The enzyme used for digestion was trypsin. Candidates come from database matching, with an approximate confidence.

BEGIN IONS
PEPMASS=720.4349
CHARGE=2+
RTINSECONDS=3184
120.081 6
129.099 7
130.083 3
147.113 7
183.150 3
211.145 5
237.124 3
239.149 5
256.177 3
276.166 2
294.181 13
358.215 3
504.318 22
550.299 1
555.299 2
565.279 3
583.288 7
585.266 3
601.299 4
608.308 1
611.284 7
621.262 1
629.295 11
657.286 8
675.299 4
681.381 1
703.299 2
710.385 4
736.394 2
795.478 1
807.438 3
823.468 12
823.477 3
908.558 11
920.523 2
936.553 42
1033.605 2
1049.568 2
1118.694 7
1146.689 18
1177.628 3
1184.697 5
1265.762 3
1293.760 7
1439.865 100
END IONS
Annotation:
147.113,y1
294.181,y2
504.318,y4
1184.697,y10
256.177,b2
710.385,b6
823.468,b7
936.553,b8
1033.605,b9
1146.689,b10
1293.760,b11
239.149,b2-NH3
795.478,a7
908.558,a8
1118.694,a10
1265.762,a11
1439.865,prec
183.150,int(IP-CO)
211.145,int(IP)
358.215,int(PLF)
681.381,int(PVEELI)
120.081,immonium F
Call: VRPVEELIPLFK
Match confidence: 0.99
Modified residues: none
Molecular formula: C69H114N16O17
Cleavages seen: 7 of 11
Precursor neutral mass: 1438.855 Da
Probably co-isolated: TYGAELASVDFLR [z=2] - y4 550.299, y7 807.438, y8 920.523, y9 1049.568, y11 1177.628